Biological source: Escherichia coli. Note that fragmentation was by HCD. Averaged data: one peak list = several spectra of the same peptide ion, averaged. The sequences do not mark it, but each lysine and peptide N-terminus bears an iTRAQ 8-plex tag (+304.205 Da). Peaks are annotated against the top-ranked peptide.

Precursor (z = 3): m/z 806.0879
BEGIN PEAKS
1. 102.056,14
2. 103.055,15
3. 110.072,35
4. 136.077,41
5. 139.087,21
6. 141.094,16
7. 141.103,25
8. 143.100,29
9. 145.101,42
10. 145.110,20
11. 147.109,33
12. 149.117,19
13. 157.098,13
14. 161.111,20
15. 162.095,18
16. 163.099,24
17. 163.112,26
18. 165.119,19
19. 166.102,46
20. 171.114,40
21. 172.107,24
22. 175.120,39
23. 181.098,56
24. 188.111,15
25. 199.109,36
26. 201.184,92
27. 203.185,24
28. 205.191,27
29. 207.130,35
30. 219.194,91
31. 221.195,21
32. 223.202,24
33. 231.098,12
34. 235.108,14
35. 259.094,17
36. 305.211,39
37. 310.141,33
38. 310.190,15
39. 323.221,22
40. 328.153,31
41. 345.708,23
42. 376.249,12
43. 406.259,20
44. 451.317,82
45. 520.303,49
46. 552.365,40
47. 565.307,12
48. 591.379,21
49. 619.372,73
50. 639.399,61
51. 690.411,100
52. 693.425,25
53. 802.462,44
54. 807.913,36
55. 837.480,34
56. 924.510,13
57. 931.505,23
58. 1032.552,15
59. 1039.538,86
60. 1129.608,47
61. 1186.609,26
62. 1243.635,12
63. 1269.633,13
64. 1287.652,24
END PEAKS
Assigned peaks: 451.317 [y1 +K]; 552.365 [y2 +T]; 639.399 [y3 +S]; 802.462 [y4 +Y]; 931.505 [y5 +E]; 1032.552 [y6 +T]; 1129.608 [y7 +P]; 565.307 [y7++]; 406.259 [b1 +T]; 520.303 [b2 +N]; 619.372 [b3 +V]; 690.411 [b4 +A]; 837.480 [b5 +F]; 924.510 [b6 +S]; 1039.538 [b7 +D]; 1186.609 [b8 +F]; 1287.652 [b9 +T]; 1269.633 [b9-H2O]; 591.379 [a3]; 310.141 [PTE-H2O internal]; 328.153 [PTE internal]; 102.056 [E immonium]; 136.077 [Y immonium]; 305.211 [tag ion]
Sequence: TNVAFSDFTPTEYSTK (99%)
PTMs: only the fixed ones
Calculated mass: 2415.2419 Da
Species: Escherichia coli